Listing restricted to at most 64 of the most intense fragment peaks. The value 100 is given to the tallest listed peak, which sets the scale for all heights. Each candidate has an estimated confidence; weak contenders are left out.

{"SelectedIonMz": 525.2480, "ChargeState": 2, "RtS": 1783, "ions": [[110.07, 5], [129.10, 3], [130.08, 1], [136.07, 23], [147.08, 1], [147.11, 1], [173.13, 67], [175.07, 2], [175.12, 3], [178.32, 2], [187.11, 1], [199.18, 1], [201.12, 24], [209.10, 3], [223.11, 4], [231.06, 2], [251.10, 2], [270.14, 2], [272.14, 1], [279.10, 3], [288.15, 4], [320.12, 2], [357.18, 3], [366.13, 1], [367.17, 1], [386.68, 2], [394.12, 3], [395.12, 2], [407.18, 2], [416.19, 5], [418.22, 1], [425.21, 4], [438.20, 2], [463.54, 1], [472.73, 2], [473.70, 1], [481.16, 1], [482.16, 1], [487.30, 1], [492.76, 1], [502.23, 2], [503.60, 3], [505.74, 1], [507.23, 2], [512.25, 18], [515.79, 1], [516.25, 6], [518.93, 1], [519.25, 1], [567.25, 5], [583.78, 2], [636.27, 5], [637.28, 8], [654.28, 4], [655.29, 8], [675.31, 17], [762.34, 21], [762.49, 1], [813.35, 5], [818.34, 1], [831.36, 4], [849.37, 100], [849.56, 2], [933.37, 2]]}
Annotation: Imm-Y at 136.07; internal-SS-CO at 147.08; a(2) at 173.13; internal-SS at 175.07; y(1) at 175.12; b(2) at 201.12; internal-SY-CO at 223.11; internal-SY at 251.10; b(3)-H2O at 270.14; b(3) at 288.15; b(4)-H2O at 357.18; y(7)-H2O^2 at 416.19; y(3) at 425.21; y(8)-H2O^2 at 472.73; y(4) at 512.25; prec-H2O^2 at 516.25; y(5) at 675.31; y(6) at 762.34; y(7)-H2O at 831.36; y(7) at 849.37
Putative peptide: SLSSYSSYR
Chance of being right: 0.99
Modified residues: none | Calculated monoisotopic mass: 1048.4825 Da | Bonds covered: 6 of 8 | Cleavage: one end was not made by the enzyme

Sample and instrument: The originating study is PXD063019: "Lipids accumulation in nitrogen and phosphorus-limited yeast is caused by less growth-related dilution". Species in the dataset: Yarrowia lipolytica and Rhodotorula toruloides. Recorded for this sample: strain: IFO0880; material: cells; method: label-free data-dependent acquisition, Orbitrap Fusion Lumos. Proteolysis: trypsin. Ion dissociation was performed by HCD.